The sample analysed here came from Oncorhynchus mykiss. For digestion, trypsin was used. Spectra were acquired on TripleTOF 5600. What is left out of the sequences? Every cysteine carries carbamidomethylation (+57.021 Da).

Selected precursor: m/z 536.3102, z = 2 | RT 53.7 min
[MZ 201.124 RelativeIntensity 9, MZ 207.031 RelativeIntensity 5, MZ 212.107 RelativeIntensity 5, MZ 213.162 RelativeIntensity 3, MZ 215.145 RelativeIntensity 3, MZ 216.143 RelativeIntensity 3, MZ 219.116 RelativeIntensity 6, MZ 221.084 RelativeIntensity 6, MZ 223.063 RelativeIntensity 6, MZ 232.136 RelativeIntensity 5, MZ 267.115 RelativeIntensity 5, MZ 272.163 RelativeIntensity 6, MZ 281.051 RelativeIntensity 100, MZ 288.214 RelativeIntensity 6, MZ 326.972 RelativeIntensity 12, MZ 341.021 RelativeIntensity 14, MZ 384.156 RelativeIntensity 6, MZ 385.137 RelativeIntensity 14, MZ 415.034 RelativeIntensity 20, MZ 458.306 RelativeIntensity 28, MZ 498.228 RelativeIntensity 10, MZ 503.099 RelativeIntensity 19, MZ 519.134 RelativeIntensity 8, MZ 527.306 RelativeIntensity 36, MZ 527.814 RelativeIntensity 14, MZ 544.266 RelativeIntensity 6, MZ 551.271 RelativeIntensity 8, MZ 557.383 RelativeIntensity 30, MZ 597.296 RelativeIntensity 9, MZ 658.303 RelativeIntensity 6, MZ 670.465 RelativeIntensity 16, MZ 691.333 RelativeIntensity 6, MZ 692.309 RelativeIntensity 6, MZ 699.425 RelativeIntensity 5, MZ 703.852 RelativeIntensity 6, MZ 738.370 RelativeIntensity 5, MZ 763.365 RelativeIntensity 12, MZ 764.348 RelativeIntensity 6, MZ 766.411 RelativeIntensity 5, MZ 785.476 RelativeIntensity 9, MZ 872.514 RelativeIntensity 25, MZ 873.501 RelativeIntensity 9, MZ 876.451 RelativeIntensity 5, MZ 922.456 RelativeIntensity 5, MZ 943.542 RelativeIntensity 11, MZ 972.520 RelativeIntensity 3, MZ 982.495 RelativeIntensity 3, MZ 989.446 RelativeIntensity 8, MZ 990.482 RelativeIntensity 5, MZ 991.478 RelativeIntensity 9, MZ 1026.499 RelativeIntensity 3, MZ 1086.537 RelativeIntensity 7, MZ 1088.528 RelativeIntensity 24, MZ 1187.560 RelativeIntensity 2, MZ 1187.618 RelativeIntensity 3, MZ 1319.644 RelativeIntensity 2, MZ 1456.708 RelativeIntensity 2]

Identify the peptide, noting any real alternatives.
QASDLVAVLR
Certainty: 99%
Could also be: none close

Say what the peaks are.
y4 = 458.306, y5 = 557.383, y6 = 670.465, y7 = 785.476, y8 = 872.514, y9 = 943.542, b4-H2O = 384.156, b4-NH3 = 385.137, b5-NH3 = 498.228, b6-NH3 = 597.296, b8-H2O = 766.411, prec-H2O^2 = 527.306

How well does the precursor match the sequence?
With a calculated m/z of 536.3115, the error comes to -2.4 ppm.

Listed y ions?
y4, y5, y6, y7, y8 and y9.

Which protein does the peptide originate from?
RNA helicase (GSONMT00052587001, A0A060XJJ4), residues 517 to 526; the same sequence is also encoded elsewhere (other genes: 2).